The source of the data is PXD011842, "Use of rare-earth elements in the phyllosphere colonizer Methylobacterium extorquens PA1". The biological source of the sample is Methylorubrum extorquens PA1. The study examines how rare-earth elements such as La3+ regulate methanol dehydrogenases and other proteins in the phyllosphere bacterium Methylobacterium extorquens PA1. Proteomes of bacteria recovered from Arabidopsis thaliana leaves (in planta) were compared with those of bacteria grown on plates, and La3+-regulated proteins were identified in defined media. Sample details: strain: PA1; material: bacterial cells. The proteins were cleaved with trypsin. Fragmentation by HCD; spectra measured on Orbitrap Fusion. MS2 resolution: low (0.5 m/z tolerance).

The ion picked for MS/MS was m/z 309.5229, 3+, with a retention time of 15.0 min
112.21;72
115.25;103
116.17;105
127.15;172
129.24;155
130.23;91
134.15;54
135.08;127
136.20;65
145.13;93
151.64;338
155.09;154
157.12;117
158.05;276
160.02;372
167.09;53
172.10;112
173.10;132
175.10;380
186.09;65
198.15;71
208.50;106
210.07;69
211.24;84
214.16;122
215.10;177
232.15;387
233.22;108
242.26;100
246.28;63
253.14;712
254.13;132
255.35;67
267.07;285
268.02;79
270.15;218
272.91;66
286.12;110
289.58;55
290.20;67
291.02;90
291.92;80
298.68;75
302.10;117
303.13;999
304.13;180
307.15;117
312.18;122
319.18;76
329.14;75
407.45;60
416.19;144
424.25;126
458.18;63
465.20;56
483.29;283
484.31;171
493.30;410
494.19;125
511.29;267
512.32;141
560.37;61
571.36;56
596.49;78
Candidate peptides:
1. LRPGSLAGR (0.99)
Modified residues: none
Elemental formula: C39H71N15O11
Calculated mass: 925.5457 Da
Precursor error: +1.2 ppm
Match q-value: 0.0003
Precursor neutral mass: 925.547 Da
Annotated peaks: y1-H2O 157.12, y1-NH3 158.05, y1 175.10, y2-NH3 215.10, y2 232.15, b2-NH3 253.14, b2 270.15, y3-NH3 286.12, y3 303.13, y7^2 329.14, y8^2 407.45, y4 416.19, b4 424.25, b5-H2O 493.30, b5-H2O M+1 494.19, b5 511.29, y6 560.37